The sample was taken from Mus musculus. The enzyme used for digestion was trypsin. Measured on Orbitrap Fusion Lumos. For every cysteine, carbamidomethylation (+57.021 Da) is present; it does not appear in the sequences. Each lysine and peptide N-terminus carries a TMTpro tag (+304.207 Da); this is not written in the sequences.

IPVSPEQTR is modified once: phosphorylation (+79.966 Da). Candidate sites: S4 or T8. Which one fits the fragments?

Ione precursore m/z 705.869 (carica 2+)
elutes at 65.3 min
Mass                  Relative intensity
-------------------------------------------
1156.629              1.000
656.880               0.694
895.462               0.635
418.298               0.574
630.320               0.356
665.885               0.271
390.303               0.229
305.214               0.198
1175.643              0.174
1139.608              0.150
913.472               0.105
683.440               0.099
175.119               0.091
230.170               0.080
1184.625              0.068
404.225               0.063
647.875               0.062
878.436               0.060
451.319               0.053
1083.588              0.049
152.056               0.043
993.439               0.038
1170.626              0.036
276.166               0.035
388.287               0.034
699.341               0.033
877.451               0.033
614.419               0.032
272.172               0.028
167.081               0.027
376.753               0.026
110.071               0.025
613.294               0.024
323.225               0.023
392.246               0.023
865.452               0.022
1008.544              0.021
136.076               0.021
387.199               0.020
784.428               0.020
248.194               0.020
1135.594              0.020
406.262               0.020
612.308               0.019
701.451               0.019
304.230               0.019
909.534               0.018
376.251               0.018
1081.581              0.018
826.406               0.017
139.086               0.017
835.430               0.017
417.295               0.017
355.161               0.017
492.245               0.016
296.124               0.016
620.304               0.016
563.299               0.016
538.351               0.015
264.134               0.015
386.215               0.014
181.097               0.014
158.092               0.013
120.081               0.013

Ion(s) y2 at 276.166, y3 at 404.225 and y5 at 630.320: match for S4, no match for T8. Site = S4; peptide = IPVS(+79.97)PEQTR.

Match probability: 99%
Ions assigned: 158.092 [y1-NH3], 175.119 [y1], 276.166 [y2], 305.214 [tag ion], 355.161 [int(PEQ)], 386.215 [y3-H2O], 387.199 [y3-NH3], 390.303 [a1], 404.225 [y3], 418.298 [b1], 612.308 [y5-H2O], 613.294 [y5-NH3], 614.419 [b3], 630.320 [y5], 656.880 [p-H3PO4(2+)], 683.440 [b4-H3PO4], 699.341 [y6-H3PO4], 895.462 [y8-H3PO4], 909.534 [b6-H3PO4], 993.439 [y8]